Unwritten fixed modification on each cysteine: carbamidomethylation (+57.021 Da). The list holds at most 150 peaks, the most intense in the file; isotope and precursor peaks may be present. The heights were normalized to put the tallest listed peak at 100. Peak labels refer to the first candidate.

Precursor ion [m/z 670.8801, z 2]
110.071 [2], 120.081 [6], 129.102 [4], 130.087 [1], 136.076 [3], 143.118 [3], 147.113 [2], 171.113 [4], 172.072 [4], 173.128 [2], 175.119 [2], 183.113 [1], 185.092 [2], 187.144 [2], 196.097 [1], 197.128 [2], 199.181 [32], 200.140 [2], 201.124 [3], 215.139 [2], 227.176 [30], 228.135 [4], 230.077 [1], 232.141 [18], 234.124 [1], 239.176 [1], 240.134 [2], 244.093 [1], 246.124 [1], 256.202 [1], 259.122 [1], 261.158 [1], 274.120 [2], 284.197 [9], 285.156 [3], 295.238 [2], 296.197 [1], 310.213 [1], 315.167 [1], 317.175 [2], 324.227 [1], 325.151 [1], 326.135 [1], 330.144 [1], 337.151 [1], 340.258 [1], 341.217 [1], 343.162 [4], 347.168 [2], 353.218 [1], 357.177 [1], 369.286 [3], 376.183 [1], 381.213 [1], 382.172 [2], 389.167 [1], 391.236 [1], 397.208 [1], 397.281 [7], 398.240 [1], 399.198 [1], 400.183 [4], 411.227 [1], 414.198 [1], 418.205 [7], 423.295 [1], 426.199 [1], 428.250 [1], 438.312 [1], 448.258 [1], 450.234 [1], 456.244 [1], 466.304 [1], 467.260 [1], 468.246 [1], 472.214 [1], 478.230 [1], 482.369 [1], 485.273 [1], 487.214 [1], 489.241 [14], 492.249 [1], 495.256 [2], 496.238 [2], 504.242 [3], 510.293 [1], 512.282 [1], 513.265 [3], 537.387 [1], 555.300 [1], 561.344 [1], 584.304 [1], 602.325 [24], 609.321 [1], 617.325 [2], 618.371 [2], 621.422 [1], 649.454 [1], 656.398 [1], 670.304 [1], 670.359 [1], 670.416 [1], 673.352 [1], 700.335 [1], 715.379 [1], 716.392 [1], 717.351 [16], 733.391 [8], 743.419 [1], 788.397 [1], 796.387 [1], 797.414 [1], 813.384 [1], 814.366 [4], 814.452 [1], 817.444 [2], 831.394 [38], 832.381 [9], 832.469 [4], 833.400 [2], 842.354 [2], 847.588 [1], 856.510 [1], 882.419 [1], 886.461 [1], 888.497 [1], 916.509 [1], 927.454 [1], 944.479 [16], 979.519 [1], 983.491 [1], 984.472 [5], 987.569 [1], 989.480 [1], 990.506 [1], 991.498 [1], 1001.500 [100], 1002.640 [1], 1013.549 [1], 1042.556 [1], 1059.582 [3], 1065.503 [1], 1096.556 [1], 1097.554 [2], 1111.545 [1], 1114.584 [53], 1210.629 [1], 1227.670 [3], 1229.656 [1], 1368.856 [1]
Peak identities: 1001.500 [y10]; 1114.584 [y11]; 831.394 [y8]; 199.181 [a2]; 227.176 [b2]; 602.325 [y6]; 232.141 [y2]; 944.479 [y9]; 717.351 [y7]; 489.241 [y5]; 284.197 [internal LIG]; 397.281 [b4]; 418.205 [y4]; 984.472 [y10-NH3]; 400.183 [internal GIND]; 228.135 [internal IN]; 814.366 [y8-NH3]; 171.113 [internal IG]; 343.162 [internal IND]; 143.118 [internal IG-CO]; 285.156 [internal GIN]; 1227.670 [y12]; 369.286 [a4]; 175.119 [y1]; 200.140 [internal IN-CO]; 347.168 [y3]; 1097.554 [y11-NH3]; 340.258 [b3]; 414.198 [internal NDLA]; 398.240 [internal IGIN]; 456.244 [internal INDL]; 230.077 [internal ND]; 244.093 [internal ADG]; 472.214 [y5-NH3]; 492.249 [y10-H2O^2]; 983.491 [y10-H2O]; 927.454 [y9-NH3]; 330.144 [y3-NH3]; 813.384 [y8-H2O]
Interpretation: LLIGINDLAADGR 0.99
Modifications: none | Molecular formula: C58H101N17O19 | Monoisotopic mass: 1339.7460 Da | Mass error: -0.2 ppm | Intensity explained: 73% | Precursor neutral mass: 1339.746 Da

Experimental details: Peptides were produced with trypsin as the protease. MS used: Orbitrap Exploris 480.